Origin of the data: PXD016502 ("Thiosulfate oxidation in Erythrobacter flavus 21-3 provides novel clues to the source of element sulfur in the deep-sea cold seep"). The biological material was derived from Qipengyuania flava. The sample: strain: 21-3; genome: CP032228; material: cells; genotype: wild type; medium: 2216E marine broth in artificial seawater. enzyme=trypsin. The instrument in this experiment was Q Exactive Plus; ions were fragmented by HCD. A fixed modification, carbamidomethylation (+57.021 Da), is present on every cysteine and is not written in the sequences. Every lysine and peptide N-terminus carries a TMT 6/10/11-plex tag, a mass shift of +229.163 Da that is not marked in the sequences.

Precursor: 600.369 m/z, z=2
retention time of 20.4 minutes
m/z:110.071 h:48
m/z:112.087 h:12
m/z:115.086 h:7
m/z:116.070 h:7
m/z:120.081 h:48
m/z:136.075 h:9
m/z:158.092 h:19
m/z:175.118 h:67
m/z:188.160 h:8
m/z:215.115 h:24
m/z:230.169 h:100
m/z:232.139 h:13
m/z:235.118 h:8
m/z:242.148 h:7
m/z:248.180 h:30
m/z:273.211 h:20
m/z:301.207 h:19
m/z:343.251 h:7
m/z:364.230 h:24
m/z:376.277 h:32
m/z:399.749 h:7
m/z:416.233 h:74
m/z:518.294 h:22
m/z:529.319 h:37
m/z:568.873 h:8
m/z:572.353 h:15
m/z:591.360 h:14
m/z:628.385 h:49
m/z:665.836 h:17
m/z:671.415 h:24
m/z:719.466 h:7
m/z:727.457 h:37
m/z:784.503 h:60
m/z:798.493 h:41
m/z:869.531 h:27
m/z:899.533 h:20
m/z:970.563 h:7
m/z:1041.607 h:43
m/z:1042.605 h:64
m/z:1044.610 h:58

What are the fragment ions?
112.087 [imm R-NH3], 158.092 [y1-NH3], 175.118 [y1], 215.115 [y2-NH3], 230.169 [tag ion], 232.139 [y2], 242.148 [VAA internal], 273.211 [a1], 301.207 [b1], 416.233 [b2], 529.319 [b3], 572.353 [y6], 591.360 [precursor-H2O++], 628.385 [b4], 671.415 [y7], 727.457 [b5], 784.503 [y8], 798.493 [b6], 869.531 [b7], 899.533 [y9]

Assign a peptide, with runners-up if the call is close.
ADIVVAAVGR
Estimated probability: 99%